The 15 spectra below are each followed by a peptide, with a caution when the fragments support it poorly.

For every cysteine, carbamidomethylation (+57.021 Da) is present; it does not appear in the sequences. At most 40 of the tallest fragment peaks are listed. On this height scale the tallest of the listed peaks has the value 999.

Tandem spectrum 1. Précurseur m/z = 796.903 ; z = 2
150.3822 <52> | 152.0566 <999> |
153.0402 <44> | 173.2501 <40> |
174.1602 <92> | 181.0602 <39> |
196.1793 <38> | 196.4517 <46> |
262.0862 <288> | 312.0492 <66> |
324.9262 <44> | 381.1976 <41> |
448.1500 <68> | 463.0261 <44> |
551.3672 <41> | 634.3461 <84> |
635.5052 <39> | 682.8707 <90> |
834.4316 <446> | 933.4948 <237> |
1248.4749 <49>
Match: NM(ox)ADIVVPQEYGIK
Chance of being right: 0.90
Theoretical neutral mass: 1591.7916 Da
Matched intensity: 36%
Backbone bonds with an ion: 4 of 13
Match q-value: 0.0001
From protein: Inositol hexakisphosphate and diphosphoinositol-pentakisphosphate kinase (F46F11.1, P91309)
Residues whose order the peaks leave open: N1-M2, A3-D4, I5-V6, P8-K14
Interpreted peaks: 262.0862 -> b2 | 448.1500 -> b4 | 834.4316 -> y7 | 933.4948 -> y8

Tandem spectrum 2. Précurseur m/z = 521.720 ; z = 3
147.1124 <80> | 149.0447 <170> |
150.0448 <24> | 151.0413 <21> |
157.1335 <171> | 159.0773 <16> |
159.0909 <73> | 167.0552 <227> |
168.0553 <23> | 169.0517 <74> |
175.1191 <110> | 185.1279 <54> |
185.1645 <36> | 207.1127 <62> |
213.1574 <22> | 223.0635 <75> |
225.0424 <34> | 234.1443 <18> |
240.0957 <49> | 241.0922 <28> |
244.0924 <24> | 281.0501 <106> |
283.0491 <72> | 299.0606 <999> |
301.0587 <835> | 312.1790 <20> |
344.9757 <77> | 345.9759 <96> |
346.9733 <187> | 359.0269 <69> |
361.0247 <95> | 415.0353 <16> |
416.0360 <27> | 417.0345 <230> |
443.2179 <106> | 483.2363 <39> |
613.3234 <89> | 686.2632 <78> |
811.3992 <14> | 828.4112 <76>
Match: no confident match

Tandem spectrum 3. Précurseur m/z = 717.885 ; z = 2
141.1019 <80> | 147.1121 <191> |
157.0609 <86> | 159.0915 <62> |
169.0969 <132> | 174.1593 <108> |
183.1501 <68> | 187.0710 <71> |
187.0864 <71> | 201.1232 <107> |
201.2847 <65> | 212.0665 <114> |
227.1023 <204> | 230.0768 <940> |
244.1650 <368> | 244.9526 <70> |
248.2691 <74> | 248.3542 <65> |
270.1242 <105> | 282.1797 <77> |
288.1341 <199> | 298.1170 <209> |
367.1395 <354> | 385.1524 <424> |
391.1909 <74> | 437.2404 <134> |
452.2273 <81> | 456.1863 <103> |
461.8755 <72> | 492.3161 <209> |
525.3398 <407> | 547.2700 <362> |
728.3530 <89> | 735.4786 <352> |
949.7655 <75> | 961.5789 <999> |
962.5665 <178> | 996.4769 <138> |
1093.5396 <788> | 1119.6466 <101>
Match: EWSAPEPLPAIPK
Chance of being right: 0.98
Theoretical neutral mass: 1433.7555 Da
Matched intensity: 51%
Backbone bonds with an ion: 6 of 12
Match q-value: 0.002
From protein: ATP synthase F(0) complex subunit B2, mitochondrial (asb-2, Q19126)
Residues whose order the peaks leave open: E1-W2, S3-A4, P5-E6, P7-L8, P9-I11
Interpreted peaks: 141.1019 -> AP-28 internal | 147.1121 -> y1 | 159.0915 -> immonium W | 169.0969 -> AP internal | 227.1023 -> PE internal | 244.1650 -> y2 | 282.1797 -> LPA internal | 288.1341 -> a2 | 298.1170 -> b2-18 | 385.1524 -> b3-18 | 437.2404 -> PEPL internal | 456.1863 -> b4-18 | 492.3161 -> PLPAI internal | 525.3398 -> y5 | 735.4786 -> y7 | 961.5789 -> y9 | 1119.6466 -> y11

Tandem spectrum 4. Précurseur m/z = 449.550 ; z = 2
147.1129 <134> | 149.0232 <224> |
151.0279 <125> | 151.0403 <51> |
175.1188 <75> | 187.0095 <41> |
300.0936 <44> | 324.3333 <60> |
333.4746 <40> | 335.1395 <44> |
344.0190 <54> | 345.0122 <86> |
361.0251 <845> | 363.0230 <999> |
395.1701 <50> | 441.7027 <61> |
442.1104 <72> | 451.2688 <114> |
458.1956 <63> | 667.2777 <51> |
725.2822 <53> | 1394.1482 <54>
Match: no reliable match

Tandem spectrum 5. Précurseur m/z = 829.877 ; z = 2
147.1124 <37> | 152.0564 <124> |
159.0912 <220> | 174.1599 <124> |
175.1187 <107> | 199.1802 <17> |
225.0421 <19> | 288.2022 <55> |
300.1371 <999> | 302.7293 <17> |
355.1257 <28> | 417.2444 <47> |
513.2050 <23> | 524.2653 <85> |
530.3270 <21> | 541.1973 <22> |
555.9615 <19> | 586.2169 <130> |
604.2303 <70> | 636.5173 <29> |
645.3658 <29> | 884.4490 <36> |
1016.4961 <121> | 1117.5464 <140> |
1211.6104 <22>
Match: not identified

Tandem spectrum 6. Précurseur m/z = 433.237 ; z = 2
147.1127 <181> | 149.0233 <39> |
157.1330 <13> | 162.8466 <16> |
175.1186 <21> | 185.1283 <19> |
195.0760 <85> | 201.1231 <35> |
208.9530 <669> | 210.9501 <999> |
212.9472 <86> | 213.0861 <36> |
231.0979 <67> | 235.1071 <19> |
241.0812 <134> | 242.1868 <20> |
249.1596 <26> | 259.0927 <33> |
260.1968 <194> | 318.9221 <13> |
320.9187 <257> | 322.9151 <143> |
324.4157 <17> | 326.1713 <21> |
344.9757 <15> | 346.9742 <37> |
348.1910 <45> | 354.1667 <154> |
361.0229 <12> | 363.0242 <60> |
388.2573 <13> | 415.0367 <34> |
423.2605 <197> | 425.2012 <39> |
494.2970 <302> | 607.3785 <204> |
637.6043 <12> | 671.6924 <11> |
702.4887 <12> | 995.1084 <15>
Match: EELAYLK
Chance of being right: 0.95
Theoretical neutral mass: 864.4593 Da
Matched intensity: 36%
Backbone bonds with an ion: 5 of 6
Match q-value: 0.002
Residues whose order the peaks leave open: none
Interpreted peaks: 147.1127 -> y1 | 231.0979 -> a2 | 241.0812 -> b2-18 | 242.1868 -> y2-18 | 259.0927 -> b2 | 260.1968 -> y2 | 348.1910 -> LAY internal | 354.1667 -> b3-18 | 423.2605 -> y3 | 425.2012 -> b4-18 | 494.2970 -> y4 | 607.3785 -> y5

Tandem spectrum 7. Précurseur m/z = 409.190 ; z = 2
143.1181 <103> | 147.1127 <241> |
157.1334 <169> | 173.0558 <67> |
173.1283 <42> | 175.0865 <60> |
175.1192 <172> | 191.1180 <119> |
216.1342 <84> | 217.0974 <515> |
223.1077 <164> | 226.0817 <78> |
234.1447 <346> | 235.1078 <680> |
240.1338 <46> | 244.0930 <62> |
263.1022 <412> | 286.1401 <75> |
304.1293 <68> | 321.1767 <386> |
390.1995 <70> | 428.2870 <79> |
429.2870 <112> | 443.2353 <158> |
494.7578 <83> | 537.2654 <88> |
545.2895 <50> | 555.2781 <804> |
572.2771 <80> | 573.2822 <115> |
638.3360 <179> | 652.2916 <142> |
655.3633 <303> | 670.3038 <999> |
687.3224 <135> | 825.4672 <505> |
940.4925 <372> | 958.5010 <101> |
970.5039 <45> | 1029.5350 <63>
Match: FDFSSSK
Chance of being right: 0.85
Theoretical neutral mass: 816.3654 Da
Matched intensity: 51%
Backbone bonds with an ion: 5 of 6
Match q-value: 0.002
Residues whose order the peaks leave open: F3-S4
Interpreted peaks: 147.1127 -> y1 | 216.1342 -> y2-18 | 234.1447 -> y2 | 235.1078 -> a2 | 263.1022 -> b2 | 321.1767 -> y3 | 390.1995 -> y4-18 | 537.2654 -> y5-18 | 555.2781 -> y5 | 652.2916 -> y6-18 | 670.3038 -> y6

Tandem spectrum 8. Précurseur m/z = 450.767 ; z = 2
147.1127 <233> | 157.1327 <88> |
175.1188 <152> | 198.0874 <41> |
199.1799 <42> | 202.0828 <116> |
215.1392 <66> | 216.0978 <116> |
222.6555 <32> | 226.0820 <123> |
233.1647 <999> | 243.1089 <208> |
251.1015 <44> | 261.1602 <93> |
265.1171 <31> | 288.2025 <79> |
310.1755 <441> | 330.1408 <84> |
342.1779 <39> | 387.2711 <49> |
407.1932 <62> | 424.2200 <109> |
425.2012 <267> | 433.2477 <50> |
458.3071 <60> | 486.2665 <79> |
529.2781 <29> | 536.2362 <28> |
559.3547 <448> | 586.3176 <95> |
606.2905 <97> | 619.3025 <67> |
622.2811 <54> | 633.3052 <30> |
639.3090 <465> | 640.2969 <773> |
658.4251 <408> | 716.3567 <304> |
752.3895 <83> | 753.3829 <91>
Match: NQVTAVIR
Chance of being right: 0.95
Theoretical neutral mass: 899.5189 Da
Matched intensity: 23%
Backbone bonds with an ion: 6 of 7
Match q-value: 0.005
From protein: proline--tRNA ligase (pars-1, Q22620)
Residues whose order the peaks leave open: N1-Q2
Interpreted peaks: 175.1188 -> y1 | 226.0820 -> b2-17 | 243.1089 -> b2 | 288.2025 -> y2 | 342.1779 -> b3 | 387.2711 -> y3 | 458.3071 -> y4 | 559.3547 -> y5 | 658.4251 -> y6

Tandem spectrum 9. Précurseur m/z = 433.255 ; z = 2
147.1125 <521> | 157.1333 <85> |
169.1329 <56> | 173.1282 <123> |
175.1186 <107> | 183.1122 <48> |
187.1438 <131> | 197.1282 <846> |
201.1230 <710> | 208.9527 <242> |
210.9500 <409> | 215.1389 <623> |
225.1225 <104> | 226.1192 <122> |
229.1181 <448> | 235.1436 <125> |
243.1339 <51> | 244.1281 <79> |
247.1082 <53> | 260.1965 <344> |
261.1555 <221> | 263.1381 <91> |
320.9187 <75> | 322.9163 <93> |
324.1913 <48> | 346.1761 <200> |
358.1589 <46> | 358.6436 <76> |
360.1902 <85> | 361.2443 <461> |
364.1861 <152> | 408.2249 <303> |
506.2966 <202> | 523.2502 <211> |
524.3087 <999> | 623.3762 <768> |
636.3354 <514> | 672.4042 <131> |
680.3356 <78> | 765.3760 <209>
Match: EIVYTIK
Chance of being right: 0.90
Theoretical neutral mass: 864.4957 Da
Matched intensity: 46%
Backbone bonds with an ion: 5 of 6
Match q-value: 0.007
From protein: Mediator of RNA polymerase II transcription subunit 27 (CELE_R09F10.3, Q23026)
Residues whose order the peaks leave open: E1-I2
Interpreted peaks: 147.1125 -> y1 | 215.1389 -> a2 | 225.1225 -> b2-18 | 235.1436 -> VY-28 internal | 243.1339 -> b2 | 260.1965 -> y2 | 263.1381 -> VY internal | 324.1913 -> b3-18 | 346.1761 -> VYT-18 internal | 361.2443 -> y3 | 364.1861 -> VYT internal | 506.2966 -> y4-18 | 524.3087 -> y4 | 623.3762 -> y5

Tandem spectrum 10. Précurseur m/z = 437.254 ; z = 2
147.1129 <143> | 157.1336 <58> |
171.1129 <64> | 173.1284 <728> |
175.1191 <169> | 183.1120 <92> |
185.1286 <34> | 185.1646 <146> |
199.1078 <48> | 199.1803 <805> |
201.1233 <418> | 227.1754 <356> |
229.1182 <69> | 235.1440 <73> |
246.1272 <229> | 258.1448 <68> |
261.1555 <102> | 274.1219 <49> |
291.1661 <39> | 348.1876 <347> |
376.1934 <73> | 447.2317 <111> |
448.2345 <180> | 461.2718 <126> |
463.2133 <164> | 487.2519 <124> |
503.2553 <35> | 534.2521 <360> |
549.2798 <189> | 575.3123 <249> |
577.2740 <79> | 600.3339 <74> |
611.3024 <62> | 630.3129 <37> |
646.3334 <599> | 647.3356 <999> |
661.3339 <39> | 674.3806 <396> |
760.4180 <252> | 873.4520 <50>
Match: ILLADSNK
Chance of being right: 0.99
Theoretical neutral mass: 872.4967 Da
Matched intensity: 44%
Backbone bonds with an ion: 7 of 7
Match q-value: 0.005
From protein: Exportin-2 (xpo-2, Q965V4)
Residues whose order the peaks leave open: none
Interpreted peaks: 147.1129 -> y1 | 157.1336 -> LA-28 internal | 185.1286 -> LA internal | 199.1803 -> a2 | 227.1754 -> b2 | 261.1555 -> y2 | 348.1876 -> y3 | 463.2133 -> y4 | 534.2521 -> y5 | 630.3129 -> y6-17 | 647.3356 -> y6 | 760.4180 -> y7

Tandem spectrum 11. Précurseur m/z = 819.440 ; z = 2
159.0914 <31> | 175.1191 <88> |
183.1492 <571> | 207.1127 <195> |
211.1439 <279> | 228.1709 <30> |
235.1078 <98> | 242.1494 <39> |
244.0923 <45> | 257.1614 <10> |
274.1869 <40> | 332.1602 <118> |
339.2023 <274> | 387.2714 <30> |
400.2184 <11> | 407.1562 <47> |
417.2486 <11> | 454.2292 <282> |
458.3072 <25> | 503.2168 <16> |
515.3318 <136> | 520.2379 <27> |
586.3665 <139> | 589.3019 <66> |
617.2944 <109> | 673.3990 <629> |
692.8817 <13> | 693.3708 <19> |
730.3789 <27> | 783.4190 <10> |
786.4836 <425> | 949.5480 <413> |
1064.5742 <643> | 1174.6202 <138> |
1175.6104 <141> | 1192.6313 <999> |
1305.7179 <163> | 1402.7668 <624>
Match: unknown

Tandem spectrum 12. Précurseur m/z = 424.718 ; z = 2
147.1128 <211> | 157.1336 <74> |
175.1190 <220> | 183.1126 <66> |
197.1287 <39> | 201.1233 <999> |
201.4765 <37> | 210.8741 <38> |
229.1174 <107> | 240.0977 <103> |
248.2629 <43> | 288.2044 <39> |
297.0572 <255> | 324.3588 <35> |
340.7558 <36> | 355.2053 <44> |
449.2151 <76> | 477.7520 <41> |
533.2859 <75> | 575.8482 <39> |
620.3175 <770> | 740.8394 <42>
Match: DLSNMLR
Chance of being right: 0.65
Interpreted peaks: 175.1190 -> y1 | 201.1233 -> a2 | 229.1174 -> b2 | 288.2044 -> y2 | 533.2859 -> y4 | 620.3175 -> y5

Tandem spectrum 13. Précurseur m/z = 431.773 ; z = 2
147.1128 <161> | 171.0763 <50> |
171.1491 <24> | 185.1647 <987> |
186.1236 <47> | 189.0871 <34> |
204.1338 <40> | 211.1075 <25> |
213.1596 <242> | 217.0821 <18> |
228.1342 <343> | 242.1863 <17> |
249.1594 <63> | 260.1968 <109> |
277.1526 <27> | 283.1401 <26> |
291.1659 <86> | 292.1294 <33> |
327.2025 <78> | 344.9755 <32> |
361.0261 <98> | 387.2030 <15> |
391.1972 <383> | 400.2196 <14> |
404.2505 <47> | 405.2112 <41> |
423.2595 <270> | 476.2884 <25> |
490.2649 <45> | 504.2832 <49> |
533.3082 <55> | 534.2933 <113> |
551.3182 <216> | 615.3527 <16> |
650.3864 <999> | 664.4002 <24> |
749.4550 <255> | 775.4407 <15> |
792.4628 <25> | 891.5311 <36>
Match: LVVQYIK
Chance of being right: 0.98
Theoretical neutral mass: 861.5324 Da
Matched intensity: 87%
Backbone bonds with an ion: 6 of 6
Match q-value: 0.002
From protein: Large ribosomal subunit protein eL34 (rpl-34, A3QMC5)
Residues whose order the peaks leave open: none
Interpreted peaks: 147.1128 -> y1 | 185.1647 -> a2 | 213.1596 -> b2 | 228.1342 -> VQ internal | 242.1863 -> y2-18 | 249.1594 -> YI-28 internal | 260.1968 -> y2 | 277.1526 -> YI internal | 292.1294 -> QY internal | 327.2025 -> VVQ internal | 391.1972 -> VQY internal | 405.2112 -> QYI internal | 423.2595 -> y3 | 490.2649 -> VVQY internal | 504.2832 -> VQYI internal | 533.3082 -> y4-18 | 534.2933 -> y4-17 | 551.3182 -> y4 | 650.3864 -> y5 | 749.4550 -> y6

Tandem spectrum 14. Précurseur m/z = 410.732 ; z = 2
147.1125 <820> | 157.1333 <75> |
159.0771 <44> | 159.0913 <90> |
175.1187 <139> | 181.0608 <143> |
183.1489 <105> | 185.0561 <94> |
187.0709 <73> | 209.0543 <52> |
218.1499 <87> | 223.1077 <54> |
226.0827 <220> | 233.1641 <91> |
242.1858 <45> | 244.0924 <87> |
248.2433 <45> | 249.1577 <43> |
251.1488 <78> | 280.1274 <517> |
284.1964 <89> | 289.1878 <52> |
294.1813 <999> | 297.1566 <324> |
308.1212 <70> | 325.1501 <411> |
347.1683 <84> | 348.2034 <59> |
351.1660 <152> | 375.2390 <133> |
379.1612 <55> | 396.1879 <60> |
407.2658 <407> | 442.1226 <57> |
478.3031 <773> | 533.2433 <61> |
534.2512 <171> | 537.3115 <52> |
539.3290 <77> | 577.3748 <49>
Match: ENVALFK
Chance of being right: 0.85
Theoretical neutral mass: 819.4491 Da
Matched intensity: 56%
Backbone bonds with an ion: 5 of 6
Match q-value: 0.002
From protein: Transmembrane 9 superfamily member (CELE_ZK858.6, B3WFW5)
Residues whose order the peaks leave open: E1-N2
Interpreted peaks: 147.1125 -> y1 | 226.0827 -> b2-18 | 244.0924 -> b2 | 284.1964 -> VAL internal | 289.1878 -> y5^2 | 294.1813 -> y2 | 325.1501 -> b3-18 | 396.1879 -> b4-18 | 407.2658 -> y3 | 478.3031 -> y4 | 577.3748 -> y5

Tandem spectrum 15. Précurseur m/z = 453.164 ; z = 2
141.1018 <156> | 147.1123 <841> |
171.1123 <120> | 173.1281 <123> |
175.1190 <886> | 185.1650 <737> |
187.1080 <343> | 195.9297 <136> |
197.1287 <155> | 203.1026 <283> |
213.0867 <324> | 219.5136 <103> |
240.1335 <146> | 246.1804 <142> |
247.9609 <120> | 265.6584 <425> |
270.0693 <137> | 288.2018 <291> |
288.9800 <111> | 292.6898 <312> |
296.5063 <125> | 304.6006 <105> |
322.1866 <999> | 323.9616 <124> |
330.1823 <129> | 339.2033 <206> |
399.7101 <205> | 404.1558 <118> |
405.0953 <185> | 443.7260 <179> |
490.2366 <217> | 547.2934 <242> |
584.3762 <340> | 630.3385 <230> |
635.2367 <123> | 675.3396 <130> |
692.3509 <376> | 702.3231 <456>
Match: unidentified

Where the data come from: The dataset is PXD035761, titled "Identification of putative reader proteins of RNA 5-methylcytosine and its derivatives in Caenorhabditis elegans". Species sampled: Caenorhabditis elegans. Whole-worm lysate pulldown with biotinylated modified RNA baits; TCEP reduction, iodoacetamide alkylation, Lys-C/trypsin digestion, C18 desalting; nano RP-LC (50 cm EASY-Spray C18, 4 h gradient) on Q Exactive, DDA top-15 HCD; MaxQuant, iBAQ. Cleavage enzyme: trypsin. The mass spectrometer was Q Exactive. Fragment m/z values are singly charged equivalents where a charge could be assigned, and as recorded otherwise.